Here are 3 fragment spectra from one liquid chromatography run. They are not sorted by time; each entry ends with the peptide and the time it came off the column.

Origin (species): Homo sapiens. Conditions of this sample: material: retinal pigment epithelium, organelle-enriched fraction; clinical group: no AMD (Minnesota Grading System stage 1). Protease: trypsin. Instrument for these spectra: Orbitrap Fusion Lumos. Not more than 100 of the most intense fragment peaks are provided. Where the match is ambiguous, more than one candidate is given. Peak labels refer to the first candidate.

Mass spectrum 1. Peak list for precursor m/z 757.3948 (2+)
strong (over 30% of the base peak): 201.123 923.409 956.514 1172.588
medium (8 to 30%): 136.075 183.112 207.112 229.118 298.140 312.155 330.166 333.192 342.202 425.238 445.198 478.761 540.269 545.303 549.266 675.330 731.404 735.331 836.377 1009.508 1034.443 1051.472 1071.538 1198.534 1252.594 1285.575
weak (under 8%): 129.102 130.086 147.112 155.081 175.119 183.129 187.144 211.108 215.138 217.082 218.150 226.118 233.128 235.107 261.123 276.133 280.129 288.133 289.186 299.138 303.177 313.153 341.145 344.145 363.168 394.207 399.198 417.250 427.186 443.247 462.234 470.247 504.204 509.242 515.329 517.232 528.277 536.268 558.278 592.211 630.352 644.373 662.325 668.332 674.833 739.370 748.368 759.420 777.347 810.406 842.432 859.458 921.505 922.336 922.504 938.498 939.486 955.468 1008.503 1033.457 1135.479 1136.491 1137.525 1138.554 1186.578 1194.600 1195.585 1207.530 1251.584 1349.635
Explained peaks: y1 147.112, y2 218.150, y3 289.186, y5 545.303, y6 644.373, y7 731.404, y8 859.458, y9 956.514, y9++ 478.761, y10 1071.538, y10++ 536.268, y11 1172.588, b2 229.118, b3 342.202, b4 443.247, b5 558.278, y1-H2O 129.102, y1-NH3 130.086, y5-NH3 528.277, y8-NH3 842.432, y9-H2O 938.498, y9-NH3 939.486, y9-NH3++ 470.247, b2-H2O 211.108, b4-H2O 425.238, b5-H2O 540.269, a2 201.123, int IT-CO 187.144, int IT 215.138, int TD 217.082, int PQ 226.118, int DIT-H2O 312.155, int PQS 313.153, int DIT 330.166, int DPQ 341.145, int QQAA 399.198, int PQSVQQ 668.332
Proposed sequence: LDITDPQSVQQAAK
Match confidence: 99%
Elution time: 55.1 minutes

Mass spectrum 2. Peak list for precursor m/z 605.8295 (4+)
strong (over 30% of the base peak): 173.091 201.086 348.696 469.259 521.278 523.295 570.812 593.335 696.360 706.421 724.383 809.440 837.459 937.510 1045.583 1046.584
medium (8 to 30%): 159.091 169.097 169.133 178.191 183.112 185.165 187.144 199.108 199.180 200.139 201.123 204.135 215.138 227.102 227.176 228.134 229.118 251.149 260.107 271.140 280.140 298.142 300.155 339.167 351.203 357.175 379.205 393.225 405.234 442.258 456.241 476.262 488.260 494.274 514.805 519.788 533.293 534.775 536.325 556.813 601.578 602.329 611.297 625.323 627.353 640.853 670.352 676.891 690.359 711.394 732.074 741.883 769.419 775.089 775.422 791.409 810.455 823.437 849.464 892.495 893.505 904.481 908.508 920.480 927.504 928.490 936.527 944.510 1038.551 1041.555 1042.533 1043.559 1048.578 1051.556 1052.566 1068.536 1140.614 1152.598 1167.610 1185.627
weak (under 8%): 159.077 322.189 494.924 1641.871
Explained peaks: y2 204.135, y3 351.203, y4 488.260, y5 625.323, y6 696.360, y7 809.440, y8 908.508, y9 1068.536, y9++ 534.775, y10 1167.610, y11++ 640.853, y19+++ 732.074, y20+++ 775.089, b2 227.102, b6++ 379.205, b8 927.504, b9 1041.555, b9++ 521.278, b10 1140.614, b10++ 570.812, b11++ 627.353, b12++ 676.891, a2 199.108, precursor-NH3++++ 601.578, int GNV 271.140, int LAH 322.189, y20+++ isotope 775.422
Proposed sequence: PENFRLLGNVLVC[Carbamidomethyl]VLAHHFGK
Match confidence: 99%
Elution time: 137.3 minutes

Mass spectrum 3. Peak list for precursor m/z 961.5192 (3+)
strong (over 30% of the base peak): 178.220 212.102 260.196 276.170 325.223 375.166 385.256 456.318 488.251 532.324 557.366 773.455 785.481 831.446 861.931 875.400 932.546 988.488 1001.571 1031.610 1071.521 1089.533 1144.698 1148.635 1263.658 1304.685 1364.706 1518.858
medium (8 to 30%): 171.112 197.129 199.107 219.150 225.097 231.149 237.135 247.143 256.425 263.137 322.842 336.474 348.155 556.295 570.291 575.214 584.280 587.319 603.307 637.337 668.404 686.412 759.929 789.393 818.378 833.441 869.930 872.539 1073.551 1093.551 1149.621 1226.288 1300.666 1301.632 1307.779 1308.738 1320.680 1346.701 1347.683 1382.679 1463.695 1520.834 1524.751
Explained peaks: y2 260.196, y4 456.318, y5 557.366, y6 686.412, y7 785.481, y8 932.546, y9 1031.610, y10 1144.698, y11 1307.779, y13 1518.858, y13++ 759.929, b2 276.170, b9 1093.551, b11 1263.658, b12 1364.706, b15++ 869.930, y6-H2O 668.404, b12-H2O 1346.701, b12-NH3 1347.683, int PVK 325.223, int PSY 348.155, int PNY 375.166, int PNYI 488.251, int PSYVH 584.280, int PNYIV 587.319
Proposed sequence: FKPSYVHSFGLTPNYIVFVETPVKI
Match confidence: 99%
Elution time: 137.2 minutes